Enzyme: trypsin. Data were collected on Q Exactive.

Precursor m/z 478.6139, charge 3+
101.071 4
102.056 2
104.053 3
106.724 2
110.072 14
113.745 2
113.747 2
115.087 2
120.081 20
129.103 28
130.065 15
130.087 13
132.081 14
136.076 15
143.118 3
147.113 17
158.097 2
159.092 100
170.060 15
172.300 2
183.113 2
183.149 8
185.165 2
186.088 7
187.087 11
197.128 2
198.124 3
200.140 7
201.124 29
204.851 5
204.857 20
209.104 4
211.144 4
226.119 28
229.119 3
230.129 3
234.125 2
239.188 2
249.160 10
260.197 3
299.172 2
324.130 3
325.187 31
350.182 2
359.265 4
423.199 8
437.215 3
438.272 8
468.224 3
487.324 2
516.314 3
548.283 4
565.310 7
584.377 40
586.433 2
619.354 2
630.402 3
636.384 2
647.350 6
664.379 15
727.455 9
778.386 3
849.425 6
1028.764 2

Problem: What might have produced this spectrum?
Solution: KLHADVWPQVLK, probability 0.99

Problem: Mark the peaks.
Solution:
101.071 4 Q immonium
102.056 2 ?
104.053 3 ?
106.724 2 ?
110.072 14 H immonium
113.745 2 ?
113.747 2 ?
115.087 2 ?
120.081 20 ?
129.103 28 y1-H2O
130.065 15 ?
130.087 13 y1-NH3
132.081 14 ?
136.076 15 ?
143.118 3 ?
147.113 17 y1
158.097 2 ?
159.092 100 W immonium
170.060 15 ?
172.300 2 ?
183.113 2 ?
183.149 8 ?
185.165 2 ?
186.088 7 ?
187.087 11 ?
197.128 2 ?
198.124 3 ?
200.140 7 ?
201.124 29 ?
204.851 5 ?
204.857 20 ?
209.104 4 ?
211.144 4 ?
226.119 28 ?
229.119 3 ?
230.129 3 ?
234.125 2 ?
239.188 2 ?
249.160 10 ?
260.197 3 y2
299.172 2 ?
324.130 3 int. HAD
325.187 31 int. PQV
350.182 2 ?
359.265 4 y3
423.199 8 int. HADV
437.215 3 int. LHAD
438.272 8 int. PQVL
468.224 3 ?
487.324 2 y4
516.314 3 ?
548.283 4 b5-NH3
565.310 7 b5
584.377 40 y5
586.433 2 ?
619.354 2 ?
630.402 3 ?
636.384 2 a6
647.350 6 b6-NH3
664.379 15 b6
727.455 9 ?
778.386 3 ?
849.425 6 ?
1028.764 2 ?

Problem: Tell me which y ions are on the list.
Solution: y1, y2, y3, y4 and y5.